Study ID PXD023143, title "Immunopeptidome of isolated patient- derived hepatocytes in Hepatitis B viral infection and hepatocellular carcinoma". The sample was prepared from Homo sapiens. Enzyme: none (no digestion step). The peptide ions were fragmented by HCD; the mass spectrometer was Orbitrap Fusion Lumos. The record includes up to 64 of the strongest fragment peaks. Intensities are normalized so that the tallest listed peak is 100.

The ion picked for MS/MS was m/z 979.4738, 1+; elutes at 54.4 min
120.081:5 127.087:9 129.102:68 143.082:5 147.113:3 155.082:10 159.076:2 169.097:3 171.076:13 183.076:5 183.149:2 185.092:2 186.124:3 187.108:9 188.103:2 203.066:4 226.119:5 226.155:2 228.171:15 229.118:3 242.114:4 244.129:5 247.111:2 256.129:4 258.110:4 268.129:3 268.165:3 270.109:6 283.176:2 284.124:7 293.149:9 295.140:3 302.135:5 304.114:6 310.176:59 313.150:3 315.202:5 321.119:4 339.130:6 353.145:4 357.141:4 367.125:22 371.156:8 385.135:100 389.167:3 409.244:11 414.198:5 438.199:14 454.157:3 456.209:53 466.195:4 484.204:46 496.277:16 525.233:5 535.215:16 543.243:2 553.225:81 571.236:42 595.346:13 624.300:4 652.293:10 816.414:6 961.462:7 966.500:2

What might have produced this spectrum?
[Gln->pyro-Glu]-QASDVSVKY
Probability: 0.99
Competing matches: none found

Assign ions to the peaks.
155.08 (a2), 159.08 (int. AS), 169.10 (int. VS-H2O), 183.08 (b2), 187.11 (int. VS), 203.07 (int. SD), 228.17 (int. VK), 242.11 (a3), 270.11 (b3), 284.12 (int. SDV-H2O), 302.14 (int. SDV), 310.18 (y2), 315.20 (int. SVK), 357.14 (a4), 367.13 (b4-H2O), 385.14 (b4), 389.17 (int. SDVS), 409.24 (y3), 456.21 (a5), 466.20 (b5-H2O), 484.20 (b5), 496.28 (y4), 543.24 (a6), 553.23 (b6-H2O), 571.24 (b6), 595.35 (y5), 652.29 (b7-H2O), 961.46 (precursor-H2O)

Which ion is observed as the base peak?
The annotation at m/z 385.135 is b4, which stands for the first 4 residues (QASD), charge 1+.

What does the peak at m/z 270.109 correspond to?
mz=270.109; ion=b3; description=the first 3 residues (QAS), charge 1+

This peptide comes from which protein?
Nucleoprotein TPR (TPR, P12270), residues 170 to 178.

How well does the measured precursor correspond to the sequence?
A theoretical m/z of 979.4731 puts the error at +0.7 ppm.